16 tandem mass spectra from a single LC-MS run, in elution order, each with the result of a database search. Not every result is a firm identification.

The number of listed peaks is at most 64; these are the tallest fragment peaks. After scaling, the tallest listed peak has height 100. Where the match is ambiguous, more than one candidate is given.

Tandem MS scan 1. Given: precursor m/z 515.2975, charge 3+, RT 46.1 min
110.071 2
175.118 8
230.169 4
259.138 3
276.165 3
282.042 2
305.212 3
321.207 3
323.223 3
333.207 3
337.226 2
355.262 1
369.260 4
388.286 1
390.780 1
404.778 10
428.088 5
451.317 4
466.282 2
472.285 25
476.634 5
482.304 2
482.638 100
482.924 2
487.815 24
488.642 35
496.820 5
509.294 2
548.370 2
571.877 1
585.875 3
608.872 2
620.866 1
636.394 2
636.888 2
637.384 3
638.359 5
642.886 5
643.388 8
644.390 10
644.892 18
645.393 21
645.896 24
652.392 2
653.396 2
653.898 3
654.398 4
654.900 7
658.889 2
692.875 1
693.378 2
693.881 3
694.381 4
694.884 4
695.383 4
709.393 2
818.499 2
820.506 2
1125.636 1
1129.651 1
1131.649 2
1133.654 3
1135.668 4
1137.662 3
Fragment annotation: 175.118 -> y1, 259.138 -> y2-NH3, 276.165 -> y2, 305.212 -> cleaved tag, 369.260 -> b1++, 404.778 -> b2++, 472.285 -> y4, 482.638 -> prec-H3PO4+++, 487.815 -> b4-H3PO4++, 509.294 -> prec-H2O+++, 585.875 -> b6-H3PO4++, 636.394 -> b7-H3PO4++, 638.359 -> y6-H3PO4, 709.393 -> y7-H3PO4
Peptide call: [+304.2071]-K[+304.2071]APS[+79.9663]PVTR (confident)
Bond coverage: 5 of 7

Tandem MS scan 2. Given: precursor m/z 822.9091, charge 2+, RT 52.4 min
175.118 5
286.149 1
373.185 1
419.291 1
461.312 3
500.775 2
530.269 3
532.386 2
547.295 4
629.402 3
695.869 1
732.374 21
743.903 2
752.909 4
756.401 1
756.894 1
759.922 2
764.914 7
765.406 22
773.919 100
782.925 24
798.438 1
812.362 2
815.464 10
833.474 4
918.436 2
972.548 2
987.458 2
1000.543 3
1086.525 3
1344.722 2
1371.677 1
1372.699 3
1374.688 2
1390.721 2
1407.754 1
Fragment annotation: 175.118 -> y1, 286.149 -> y2-NH3, 373.185 -> QPF internal, 461.312 -> b1, 500.775 -> b7-H3PO4++, 530.269 -> y4-NH3, 532.386 -> a2, 547.295 -> y4, 629.402 -> b3-H3PO4, 732.374 -> y6, 773.919 -> prec-H3PO4++, 815.464 -> b5-H3PO4, 918.436 -> y8, 987.458 -> y9-H3PO4, 1000.543 -> b7-H3PO4, 1086.525 -> y10-H3PO4
Peptide call: [+304.2071]-RVS[+79.9663]ADGQPFQR (confident)
Bond coverage: 5 of 10

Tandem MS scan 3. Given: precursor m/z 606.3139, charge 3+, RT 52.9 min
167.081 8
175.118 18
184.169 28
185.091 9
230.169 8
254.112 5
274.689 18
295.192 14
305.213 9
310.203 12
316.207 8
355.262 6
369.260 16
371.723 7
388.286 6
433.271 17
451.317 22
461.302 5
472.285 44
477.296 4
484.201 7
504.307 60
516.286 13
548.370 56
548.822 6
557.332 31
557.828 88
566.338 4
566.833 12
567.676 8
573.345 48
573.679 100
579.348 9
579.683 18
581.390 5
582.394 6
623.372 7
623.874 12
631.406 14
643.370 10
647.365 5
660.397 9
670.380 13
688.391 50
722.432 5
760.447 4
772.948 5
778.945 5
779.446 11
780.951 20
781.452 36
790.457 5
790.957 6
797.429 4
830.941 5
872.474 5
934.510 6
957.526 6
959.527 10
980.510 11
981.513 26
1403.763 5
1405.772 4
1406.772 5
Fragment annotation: 274.689 -> y2++, 305.213 -> cleaved tag, 316.207 -> y3-H3PO4++, 433.271 -> b2, 451.317 -> y1, 504.307 -> b3, 516.286 -> y7-H3PO4++, 548.370 -> y2, 631.406 -> y3-H3PO4, 660.397 -> a5, 670.380 -> b5-H2O, 688.391 -> b5, 760.447 -> y4-H3PO4, 872.474 -> b7, 934.510 -> y6-H3PO4
Peptide call: [+304.2071]-GAAPSPSSET[+79.9663]PK[+304.2071] (probable)
Bond coverage: 6 of 11

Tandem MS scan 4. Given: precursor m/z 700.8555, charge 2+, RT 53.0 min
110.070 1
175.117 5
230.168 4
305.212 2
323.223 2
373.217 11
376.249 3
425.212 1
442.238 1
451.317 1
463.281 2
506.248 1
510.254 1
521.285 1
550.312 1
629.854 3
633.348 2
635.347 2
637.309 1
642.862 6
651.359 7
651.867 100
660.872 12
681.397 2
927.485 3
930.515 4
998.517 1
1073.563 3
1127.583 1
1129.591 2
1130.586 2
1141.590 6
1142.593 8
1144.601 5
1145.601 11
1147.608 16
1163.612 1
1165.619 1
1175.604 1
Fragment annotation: 175.117 -> y1, 305.212 -> cleaved tag, 373.217 -> y3, 376.249 -> b1, 442.238 -> y4-H3PO4, 463.281 -> b2, 550.312 -> b3, 633.348 -> b4-H2O, 651.359 -> b4, 651.867 -> prec-H3PO4++, 927.485 -> y9-H3PO4, 930.515 -> b7-H3PO4
Peptide call: [+304.2071]-ASSTPLS[+79.9663]PTR (confident)
Bond coverage: 6 of 9

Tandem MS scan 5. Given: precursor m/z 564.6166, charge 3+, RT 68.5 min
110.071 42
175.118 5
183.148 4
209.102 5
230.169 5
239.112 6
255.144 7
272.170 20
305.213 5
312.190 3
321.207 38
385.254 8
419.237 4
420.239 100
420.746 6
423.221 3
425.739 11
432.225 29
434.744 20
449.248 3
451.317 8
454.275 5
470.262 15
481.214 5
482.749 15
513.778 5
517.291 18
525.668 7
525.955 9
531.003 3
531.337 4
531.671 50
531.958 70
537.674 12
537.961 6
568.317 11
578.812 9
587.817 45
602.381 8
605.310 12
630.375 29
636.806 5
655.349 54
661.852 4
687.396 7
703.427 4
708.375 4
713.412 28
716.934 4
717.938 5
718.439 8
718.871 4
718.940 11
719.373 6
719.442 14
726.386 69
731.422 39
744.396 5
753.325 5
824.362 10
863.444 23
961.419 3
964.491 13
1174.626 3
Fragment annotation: 110.071 -> imm. H, 175.118 -> y1, 209.102 -> HA internal, 239.112 -> TH internal, 255.144 -> y2-NH3, 272.170 -> y2, 305.213 -> cleaved tag, 312.190 -> PLT internal, 385.254 -> y3, 420.239 -> b1, 425.739 -> b5-H2O++, 432.225 -> y8-H3PO4++, 434.744 -> b5++, 449.248 -> PLTH internal, 454.275 -> y4-H3PO4, 470.262 -> b6++, 481.214 -> y8++, 482.749 -> y9-H3PO4++, 513.778 -> b7++, 517.291 -> b2, 531.958 -> prec-H3PO4+++, 568.317 -> y5-H3PO4, 587.817 -> y11-H3PO4++, 602.381 -> a3, 605.310 -> b9-H3PO4++, 630.375 -> b3, 636.806 -> y11++, 655.349 -> y6-H3PO4, 661.852 -> b10-H3PO4++, 703.427 -> a4, 713.412 -> b4-H2O, 726.386 -> y7-H3PO4, 731.422 -> b4, 753.325 -> y6, 824.362 -> y7, 863.444 -> y8-H3PO4, 961.419 -> y8, 964.491 -> y9-H3PO4, 1174.626 -> y11-H3PO4
Peptide call: [+304.2071]-DPLTHASNS[+79.9663]LPR (confident)
Bond coverage: 10 of 11

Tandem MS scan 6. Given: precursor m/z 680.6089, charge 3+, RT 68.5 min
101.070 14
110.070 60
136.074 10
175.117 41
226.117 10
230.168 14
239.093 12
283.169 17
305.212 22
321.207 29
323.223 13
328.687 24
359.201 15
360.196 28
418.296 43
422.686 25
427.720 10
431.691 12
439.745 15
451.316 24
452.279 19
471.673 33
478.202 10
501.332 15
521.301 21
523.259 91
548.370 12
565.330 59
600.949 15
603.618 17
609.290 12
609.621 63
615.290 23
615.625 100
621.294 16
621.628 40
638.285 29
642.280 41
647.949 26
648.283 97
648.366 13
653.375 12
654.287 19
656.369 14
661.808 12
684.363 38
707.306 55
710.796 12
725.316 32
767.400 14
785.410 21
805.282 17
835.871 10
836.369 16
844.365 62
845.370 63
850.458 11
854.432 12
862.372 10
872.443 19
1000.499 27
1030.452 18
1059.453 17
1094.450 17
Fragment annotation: 101.070 -> imm. Q, 110.070 -> imm. H, 136.074 -> imm. Y, 175.117 -> y1, 305.212 -> cleaved tag, 360.196 -> y3, 422.686 -> y7-H3PO4++, 452.279 -> b1, 471.673 -> y7++, 521.301 -> b2-H3PO4, 523.259 -> y4, 638.285 -> y5, 647.949 -> prec-H3PO4+++, 684.363 -> b3-H3PO4, 707.306 -> y6-H3PO4, 785.410 -> b4-H3PO4, 805.282 -> y6, 844.365 -> y7-H3PO4, 845.370 -> y7-H3PO4 iso1, 872.443 -> b5-H3PO4, 1000.499 -> b6-H3PO4, 1059.453 -> y9-H3PO4
Peptide call: [+304.2071]-FS[+79.9663]YTSQHS[+79.9663]DYGQR (confident)
Bond coverage: 7 of 12

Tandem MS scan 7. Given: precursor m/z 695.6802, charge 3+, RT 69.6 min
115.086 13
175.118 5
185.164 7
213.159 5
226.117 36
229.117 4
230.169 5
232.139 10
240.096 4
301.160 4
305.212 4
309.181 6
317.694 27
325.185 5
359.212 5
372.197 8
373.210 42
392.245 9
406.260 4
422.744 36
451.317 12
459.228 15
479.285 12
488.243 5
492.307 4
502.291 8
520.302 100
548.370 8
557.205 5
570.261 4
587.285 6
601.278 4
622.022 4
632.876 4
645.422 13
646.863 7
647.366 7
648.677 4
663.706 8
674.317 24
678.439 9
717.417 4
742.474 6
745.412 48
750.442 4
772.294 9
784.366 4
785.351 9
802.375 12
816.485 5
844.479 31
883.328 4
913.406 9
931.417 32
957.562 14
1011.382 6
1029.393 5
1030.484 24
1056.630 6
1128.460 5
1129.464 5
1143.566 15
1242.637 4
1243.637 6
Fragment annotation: 175.118 -> y1, 185.164 -> VL-CO internal, 213.159 -> VL internal, 226.117 -> QP internal, 229.117 -> VE internal, 232.139 -> y2, 301.160 -> y3-H3PO4, 305.212 -> cleaved tag, 325.185 -> PQV internal, 372.197 -> y4-H3PO4, 392.245 -> b1, 459.228 -> y5-H3PO4, 492.307 -> a2, 502.291 -> b2-H2O, 520.302 -> b2, 557.205 -> y5, 587.285 -> y6-H3PO4, 674.317 -> y7-H3PO4, 717.417 -> a4, 745.412 -> b4, 772.294 -> y7, 802.375 -> y8-H3PO4, 816.485 -> a5, 844.479 -> b5, 883.328 -> y8-NH3, 931.417 -> y9-H3PO4, 957.562 -> b6, 1011.382 -> y9-H2O, 1029.393 -> y9, 1030.484 -> y10-H3PO4, 1056.630 -> b7, 1128.460 -> y10, 1129.464 -> y10 iso1, 1143.566 -> y11-H3PO4, 1242.637 -> y12-H3PO4, 1243.637 -> y12-H3PO4 iso1
Peptide call: [+304.2071]-SQPQVLVEQSQSAS[+79.9663]GR (confident)
Bond coverage: 10 of 15

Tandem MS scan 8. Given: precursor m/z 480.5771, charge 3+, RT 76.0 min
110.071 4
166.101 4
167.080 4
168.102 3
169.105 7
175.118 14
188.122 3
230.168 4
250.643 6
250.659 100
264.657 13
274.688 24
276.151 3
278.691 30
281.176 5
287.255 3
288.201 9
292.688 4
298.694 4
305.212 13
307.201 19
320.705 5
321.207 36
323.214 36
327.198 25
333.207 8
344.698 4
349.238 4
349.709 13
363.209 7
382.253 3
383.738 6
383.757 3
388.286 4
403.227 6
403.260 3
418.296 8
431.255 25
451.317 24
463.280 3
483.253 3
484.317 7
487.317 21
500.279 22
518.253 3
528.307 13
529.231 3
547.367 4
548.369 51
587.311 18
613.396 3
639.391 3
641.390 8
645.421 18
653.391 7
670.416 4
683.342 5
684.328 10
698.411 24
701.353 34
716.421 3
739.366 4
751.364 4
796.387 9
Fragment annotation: 175.118 -> y1, 250.643 -> y4++, 305.212 -> cleaved tag, 403.227 -> y3, 431.255 -> b2-H3PO4, 483.253 -> y4-NH3, 500.279 -> y4, 528.307 -> b3-H3PO4, 529.231 -> b2, 587.311 -> y5, 641.390 -> b4-H3PO4, 683.342 -> y6-H2O, 684.328 -> y6-NH3, 701.353 -> y6, 739.366 -> b4
Peptide call: [+304.2071]-GS[+79.9663]PLNSPLDR (confident)
Bond coverage: 6 of 9

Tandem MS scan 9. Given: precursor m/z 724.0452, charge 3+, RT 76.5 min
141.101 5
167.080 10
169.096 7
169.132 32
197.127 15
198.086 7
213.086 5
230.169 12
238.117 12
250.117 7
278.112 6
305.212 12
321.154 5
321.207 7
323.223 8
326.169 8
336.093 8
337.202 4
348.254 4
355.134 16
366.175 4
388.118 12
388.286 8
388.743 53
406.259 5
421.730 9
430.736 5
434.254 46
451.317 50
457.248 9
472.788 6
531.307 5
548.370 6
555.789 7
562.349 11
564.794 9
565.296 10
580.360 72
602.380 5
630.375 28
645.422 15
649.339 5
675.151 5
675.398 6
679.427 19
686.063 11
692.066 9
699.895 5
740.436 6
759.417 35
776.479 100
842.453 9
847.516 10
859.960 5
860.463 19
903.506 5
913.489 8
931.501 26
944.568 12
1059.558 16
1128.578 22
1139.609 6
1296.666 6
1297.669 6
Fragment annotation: 141.101 -> AP-CO internal, 169.096 -> AP internal, 169.132 -> PV-CO internal, 197.127 -> PV internal, 305.212 -> cleaved tag, 326.169 -> PVE internal, 388.743 -> y4++, 406.259 -> a1, 434.254 -> b1, 451.317 -> y1, 472.788 -> y6++, 562.349 -> y2-H2O, 580.360 -> y2, 679.427 -> y3, 776.479 -> y4, 847.516 -> y5, 944.568 -> y6, 1128.578 -> b9-H3PO4, 1296.666 -> b11-H3PO4, 1297.669 -> b11-H3PO4 iso1
Peptide call: [+304.2071]-ET[+79.9663]APAETAAPAPVEK[+304.2071] (possible) or [+304.2071]-ETAPAET[+79.9663]AAPAPVEK[+304.2071] (possible) or [+304.2071]-EPVQT[+79.9663]AQSPAPVEK[+304.2071] via the M+1 peak (unlikely)

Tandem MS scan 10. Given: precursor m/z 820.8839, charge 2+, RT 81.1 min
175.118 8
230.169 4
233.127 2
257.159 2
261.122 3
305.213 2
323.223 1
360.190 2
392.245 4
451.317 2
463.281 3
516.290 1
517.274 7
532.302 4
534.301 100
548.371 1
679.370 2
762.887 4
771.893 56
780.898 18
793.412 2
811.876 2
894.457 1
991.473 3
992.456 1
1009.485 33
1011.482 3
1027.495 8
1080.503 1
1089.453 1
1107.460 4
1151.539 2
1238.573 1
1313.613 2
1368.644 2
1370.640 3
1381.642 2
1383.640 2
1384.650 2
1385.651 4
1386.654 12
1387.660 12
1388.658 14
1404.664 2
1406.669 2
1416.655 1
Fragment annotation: 175.118 -> y1, 233.127 -> PY-CO internal, 257.159 -> y2-NH3, 261.122 -> PY internal, 305.213 -> cleaved tag, 360.190 -> PYV internal, 392.245 -> b1, 463.281 -> b2, 516.290 -> y4-H2O, 517.274 -> y4-NH3, 532.302 -> b3-H3PO4, 534.301 -> y4, 679.370 -> b4-H3PO4, 771.893 -> prec-H3PO4++, 793.412 -> b5-H3PO4, 811.876 -> prec-H2O++, 894.457 -> b6-H3PO4, 1009.485 -> b7-H3PO4, 1011.482 -> y8, 1080.503 -> y9-H3PO4, 1089.453 -> b7-H2O, 1107.460 -> b7, 1151.539 -> y10-H3PO4
Peptide call: [+304.2071]-SAS[+79.9663]FNTDPYVR (confident)
Bond coverage: 5 of 10

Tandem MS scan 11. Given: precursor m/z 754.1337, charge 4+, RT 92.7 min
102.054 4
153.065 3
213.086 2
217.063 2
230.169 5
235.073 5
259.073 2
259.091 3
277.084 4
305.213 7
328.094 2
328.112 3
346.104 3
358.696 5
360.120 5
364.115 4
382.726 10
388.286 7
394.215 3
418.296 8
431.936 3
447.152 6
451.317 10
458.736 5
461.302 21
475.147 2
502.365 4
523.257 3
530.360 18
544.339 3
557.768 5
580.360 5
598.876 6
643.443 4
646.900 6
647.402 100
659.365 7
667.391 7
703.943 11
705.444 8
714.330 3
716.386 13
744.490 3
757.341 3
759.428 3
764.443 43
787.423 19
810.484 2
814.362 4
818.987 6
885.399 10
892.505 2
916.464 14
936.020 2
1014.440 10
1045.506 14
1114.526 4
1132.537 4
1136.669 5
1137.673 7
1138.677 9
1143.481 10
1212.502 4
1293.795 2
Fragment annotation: 102.054 -> imm. E, 217.063 -> SM[+15.9949]-H2O internal, 235.073 -> SM[+15.9949] internal, 259.073 -> M[+15.9949]E-H2O internal, 259.091 -> EE internal, 277.084 -> M[+15.9949]E internal, 305.213 -> cleaved tag, 346.104 -> ESM[+15.9949]-H2O internal, 364.115 -> ESM[+15.9949] internal, 382.726 -> y4++, 418.296 -> b1, 431.936 -> y6+++, 451.317 -> y1, 502.365 -> PK[+304.2071]-CO internal, 530.360 -> PK[+304.2071] internal, 544.339 -> b3-H3PO4, 580.360 -> y2, 598.876 -> y5++, 643.443 -> LPK[+304.2071] internal, 647.402 -> y6++, 659.365 -> b4-H3PO4, 667.391 -> y3, 703.943 -> y7++, 716.386 -> b5-H3PO4, 744.490 -> TLPK[+304.2071] internal, 757.341 -> b4, 764.443 -> y4, 787.423 -> b6-H3PO4, 814.362 -> b5, 818.987 -> y9++, 885.399 -> b6, 892.505 -> y10++, 916.464 -> b7-H3PO4, 936.020 -> y11++, 1014.440 -> b7, 1045.506 -> b8-H3PO4, 1132.537 -> b9-H3PO4, 1143.481 -> b8, 1212.502 -> b9-H2O, 1293.795 -> y6
Peptide call: [+304.2071]-LGS[+79.9663]DGAEESM[+15.9949]ETLPK[+304.2071]PSEK[+304.2071] (probable)
Bond coverage: 15 of 18

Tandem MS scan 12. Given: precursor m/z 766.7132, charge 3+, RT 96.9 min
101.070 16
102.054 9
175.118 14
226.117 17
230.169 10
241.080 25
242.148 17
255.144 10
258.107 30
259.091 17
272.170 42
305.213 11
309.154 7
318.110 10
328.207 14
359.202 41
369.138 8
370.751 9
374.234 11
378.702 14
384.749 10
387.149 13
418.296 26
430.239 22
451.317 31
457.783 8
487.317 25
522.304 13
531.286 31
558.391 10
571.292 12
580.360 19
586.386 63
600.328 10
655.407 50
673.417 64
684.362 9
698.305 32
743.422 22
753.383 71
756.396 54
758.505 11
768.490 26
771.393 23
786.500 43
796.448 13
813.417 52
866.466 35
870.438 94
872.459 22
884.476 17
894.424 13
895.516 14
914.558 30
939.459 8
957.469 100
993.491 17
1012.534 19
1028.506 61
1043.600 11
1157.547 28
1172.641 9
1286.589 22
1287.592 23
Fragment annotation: 101.070 -> imm. Q, 102.054 -> imm. E, 175.118 -> y1, 226.117 -> PQ internal, 241.080 -> EE-H2O internal, 242.148 -> LQ internal, 255.144 -> y2-NH3, 258.107 -> QE internal, 259.091 -> EE internal, 272.170 -> y2, 305.213 -> cleaved tag, 359.202 -> y3, 369.138 -> QEE-H2O internal, 378.702 -> y7++, 387.149 -> QEE internal, 418.296 -> b1, 430.239 -> y4, 487.317 -> b2-H3PO4, 531.286 -> y5, 586.386 -> b3-H3PO4, 673.417 -> b4-H3PO4, 684.362 -> b3, 753.383 -> b4-H2O, 756.396 -> y7, 771.393 -> b4, 786.500 -> b5-H3PO4, 813.417 -> y8, 866.466 -> b5-H2O, 870.438 -> y9, 884.476 -> b5, 914.558 -> b6-H3PO4, 939.459 -> y10-H2O, 957.469 -> y10, 1012.534 -> b6, 1028.506 -> y11, 1043.600 -> b7-H3PO4, 1157.547 -> y12, 1172.641 -> b8-H3PO4, 1286.589 -> y13, 1287.592 -> y13 iso1
Peptide call: [+304.2071]-IS[+79.9663]VSLQEEASGGPQTASPR (confident)
Bond coverage: 16 of 18

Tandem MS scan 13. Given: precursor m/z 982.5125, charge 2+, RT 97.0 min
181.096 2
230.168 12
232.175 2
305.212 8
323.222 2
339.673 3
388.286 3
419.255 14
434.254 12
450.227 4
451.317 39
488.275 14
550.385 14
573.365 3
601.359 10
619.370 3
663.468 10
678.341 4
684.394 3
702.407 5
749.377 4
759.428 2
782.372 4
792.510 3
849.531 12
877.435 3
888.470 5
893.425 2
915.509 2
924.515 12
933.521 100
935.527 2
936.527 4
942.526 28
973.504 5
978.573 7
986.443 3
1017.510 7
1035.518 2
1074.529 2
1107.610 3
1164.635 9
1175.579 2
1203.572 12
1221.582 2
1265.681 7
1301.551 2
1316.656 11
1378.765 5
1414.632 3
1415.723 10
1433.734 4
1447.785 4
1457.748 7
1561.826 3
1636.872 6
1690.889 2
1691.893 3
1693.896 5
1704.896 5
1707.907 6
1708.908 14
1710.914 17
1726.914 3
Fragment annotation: 305.212 -> cleaved tag, 419.255 -> b1, 451.317 -> y1, 488.275 -> b2-H3PO4, 550.385 -> y2, 601.359 -> b3-H3PO4, 663.468 -> y3, 702.407 -> b4-H3PO4, 759.428 -> b5-H3PO4, 782.372 -> b4-H2O, 792.510 -> y4, 849.531 -> y5, 888.470 -> b6-H3PO4, 933.521 -> prec-H3PO4++, 973.504 -> prec-H2O++, 978.573 -> y6, 986.443 -> b6, 1017.510 -> b7-H3PO4, 1074.529 -> b8-H3PO4, 1107.610 -> y7, 1164.635 -> y8, 1203.572 -> b9-H3PO4, 1265.681 -> y9, 1301.551 -> b9, 1316.656 -> b10-H3PO4, 1378.765 -> y10, 1414.632 -> b10, 1415.723 -> b11-H3PO4, 1447.785 -> y11-H3PO4
Peptide call: [+304.2071]-NS[+79.9663]LTGEEGELVK[+304.2071] (confident)
Bond coverage: 11 of 11

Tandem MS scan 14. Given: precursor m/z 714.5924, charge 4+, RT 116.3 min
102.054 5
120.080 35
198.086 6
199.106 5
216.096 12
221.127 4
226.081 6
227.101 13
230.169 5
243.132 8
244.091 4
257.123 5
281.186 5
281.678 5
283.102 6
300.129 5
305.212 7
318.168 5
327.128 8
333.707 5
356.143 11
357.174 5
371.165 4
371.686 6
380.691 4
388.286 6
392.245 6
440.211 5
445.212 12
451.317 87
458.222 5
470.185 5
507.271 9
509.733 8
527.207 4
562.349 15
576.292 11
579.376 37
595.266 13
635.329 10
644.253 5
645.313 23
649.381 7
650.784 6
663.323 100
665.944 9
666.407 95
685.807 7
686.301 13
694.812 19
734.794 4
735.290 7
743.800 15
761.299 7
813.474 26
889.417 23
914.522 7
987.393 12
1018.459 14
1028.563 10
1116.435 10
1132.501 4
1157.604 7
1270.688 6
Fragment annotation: 102.054 -> imm. E, 120.080 -> imm. F, 198.086 -> NT-H2O internal, 199.106 -> PE-CO internal, 216.096 -> NT internal, 226.081 -> EN-H2O internal, 227.101 -> PE internal, 243.132 -> LE internal, 244.091 -> EN internal, 257.123 -> GQA internal, 281.678 -> y2-NH3++, 300.129 -> NGQ internal, 305.212 -> cleaved tag, 333.707 -> y3++, 356.143 -> PEE internal, 357.174 -> LEN internal, 371.165 -> NGQA internal, 392.245 -> b1, 451.317 -> y1, 458.222 -> LENT internal, 470.185 -> PEEN internal, 507.271 -> b2, 527.207 -> PEENG internal, 562.349 -> y2-NH3, 576.292 -> b3-H3PO4, 579.376 -> y2, 649.381 -> y3-NH3, 663.323 -> b4-H3PO4, 666.407 -> y3, 761.299 -> b4, 813.474 -> y4, 889.417 -> b6-H3PO4, 914.522 -> y5, 987.393 -> b6, 1018.459 -> b7-H3PO4, 1028.563 -> y6, 1116.435 -> b7, 1132.501 -> b8-H3PO4, 1157.604 -> y7, 1270.688 -> y8
Peptide call: [+304.2071]-SDS[+79.9663]SPEENGQAVLENTFSQK[+304.2071] (likely) or [+304.2071]-SDSS[+79.9663]PEENGQAVLENTFSQK[+304.2071] (unlikely)

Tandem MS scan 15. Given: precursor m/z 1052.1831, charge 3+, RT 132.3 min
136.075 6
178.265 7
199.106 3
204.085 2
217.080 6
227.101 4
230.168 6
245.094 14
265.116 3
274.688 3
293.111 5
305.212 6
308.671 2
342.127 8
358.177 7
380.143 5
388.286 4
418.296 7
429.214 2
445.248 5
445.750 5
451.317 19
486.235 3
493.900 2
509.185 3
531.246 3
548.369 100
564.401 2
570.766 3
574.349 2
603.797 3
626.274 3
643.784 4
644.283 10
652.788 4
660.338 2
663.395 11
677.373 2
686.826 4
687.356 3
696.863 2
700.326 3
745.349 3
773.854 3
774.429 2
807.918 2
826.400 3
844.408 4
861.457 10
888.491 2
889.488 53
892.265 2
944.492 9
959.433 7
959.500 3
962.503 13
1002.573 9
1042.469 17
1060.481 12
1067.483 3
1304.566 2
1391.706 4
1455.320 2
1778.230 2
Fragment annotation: 136.075 -> imm. Y, 199.106 -> TP internal, 217.080 -> DT internal, 227.101 -> PE internal, 245.094 -> PM[+15.9949] internal, 265.116 -> EY-CO internal, 274.688 -> y2++, 293.111 -> EY internal, 305.212 -> cleaved tag, 342.127 -> PED internal, 358.177 -> PM[+15.9949]L internal, 380.143 -> SEY internal, 418.296 -> b1, 429.214 -> PM[+15.9949]LA internal, 445.248 -> y5++, 445.750 -> y5++ iso1, 451.317 -> y1, 486.235 -> PM[+15.9949]LAG internal, 509.185 -> SEYE internal, 548.369 -> y2, 574.349 -> b3-H3PO4, 663.395 -> y3, 774.429 -> y4-H2O, 826.400 -> b5-H2O, 844.408 -> b5, 861.457 -> b6-H3PO4, 889.488 -> y5, 959.433 -> b6, 962.503 -> b7-H3PO4, 1002.573 -> y6, 1042.469 -> b7-H2O, 1060.481 -> b7, 1304.566 -> b9
Peptide call: [+304.2071]-LSS[+79.9663]TADTPM[+15.9949]LAGVSEYELPEDPK[+304.2071] (possible) or [+304.2071]-LS[+79.9663]STADTPM[+15.9949]LAGVSEYELPEDPK[+304.2071] (unlikely) or [+304.2071]-LSST[+79.9663]ADTPM[+15.9949]LAGVSEYELPEDPK[+304.2071] (unlikely)

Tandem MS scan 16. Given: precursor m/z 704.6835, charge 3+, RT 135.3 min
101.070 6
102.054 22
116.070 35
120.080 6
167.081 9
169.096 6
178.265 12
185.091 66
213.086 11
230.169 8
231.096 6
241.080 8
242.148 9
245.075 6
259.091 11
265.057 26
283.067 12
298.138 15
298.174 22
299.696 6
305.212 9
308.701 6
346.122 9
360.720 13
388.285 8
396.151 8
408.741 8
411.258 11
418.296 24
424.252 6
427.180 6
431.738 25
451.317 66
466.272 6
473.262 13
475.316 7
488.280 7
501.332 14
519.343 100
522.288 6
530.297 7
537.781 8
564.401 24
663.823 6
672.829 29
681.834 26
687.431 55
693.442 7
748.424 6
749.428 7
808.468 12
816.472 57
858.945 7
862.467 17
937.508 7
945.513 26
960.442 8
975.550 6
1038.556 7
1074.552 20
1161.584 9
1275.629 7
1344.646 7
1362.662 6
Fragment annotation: 101.070 -> imm. Q, 102.054 -> imm. E, 116.070 -> y1, 169.096 -> PA internal, 185.091 -> y2-H3PO4, 231.096 -> EE-CO internal, 241.080 -> EE-H2O internal, 242.148 -> LQ internal, 259.091 -> EE internal, 265.057 -> y2-H2O, 283.067 -> y2, 298.138 -> PAE internal, 298.174 -> y3-H3PO4, 305.212 -> cleaved tag, 346.122 -> EES internal, 396.151 -> y3, 411.258 -> y4-H3PO4, 418.296 -> b1, 427.180 -> PAEE internal, 501.332 -> b2-H2O, 519.343 -> b2, 687.431 -> b4, 816.472 -> b5, 945.513 -> b6, 1074.552 -> b7, 1161.584 -> b8, 1275.629 -> b9, 1344.646 -> b10-H2O, 1362.662 -> b10
Peptide call: [+304.2071]-LTPAEEESNSLQLLS[+79.9663]P (confident)
Bond coverage: 12 of 15

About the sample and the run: The sample: fraction: 5. Peptides were produced with trypsin as the protease. Fragmentation type: HCD.